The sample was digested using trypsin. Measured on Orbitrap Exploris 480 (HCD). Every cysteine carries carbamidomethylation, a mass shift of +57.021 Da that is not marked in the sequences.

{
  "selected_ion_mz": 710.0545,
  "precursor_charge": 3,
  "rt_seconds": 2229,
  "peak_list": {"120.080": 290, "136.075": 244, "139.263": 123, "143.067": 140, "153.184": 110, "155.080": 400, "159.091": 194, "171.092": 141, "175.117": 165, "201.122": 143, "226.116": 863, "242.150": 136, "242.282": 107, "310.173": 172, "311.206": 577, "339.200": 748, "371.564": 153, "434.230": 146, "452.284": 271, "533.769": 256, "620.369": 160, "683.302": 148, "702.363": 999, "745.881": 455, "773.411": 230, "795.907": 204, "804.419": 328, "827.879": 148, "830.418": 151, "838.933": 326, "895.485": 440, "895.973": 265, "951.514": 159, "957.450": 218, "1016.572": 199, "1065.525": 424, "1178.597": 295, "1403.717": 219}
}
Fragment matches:
175.117  y(1) +R
804.419  y(7)
1065.525  y(10) +GGF
1178.597  y(11) +I
1403.717  y(14) +PGA
702.363  y(14)²⁺
745.881  y(15)²⁺ +S
838.933  y(17)²⁺ +SV
155.080  b(2) +PG
226.116  b(3) +A
339.200  b(4) +I
452.284  b(5) +I
830.418  y(17)-NH3²⁺
620.369  b(7)-H2O
311.206  a(4)
201.122  int IS
242.150  int GAI
120.080  immonium F
Suggested sequence: PGAIISVSPGAIGGFGANHHLR
Confidence in the match: highly likely
Modified residues: none
Chemical formula: C95H150N30O26
Calculated monoisotopic mass: 2127.1338 Da
Error: +3.7 ppm
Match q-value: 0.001
Measured neutral mass: 2127.142 Da
Residues the ladder does not order: P1-G2, S6-V7, P9-A11, G13-F15, G16-L21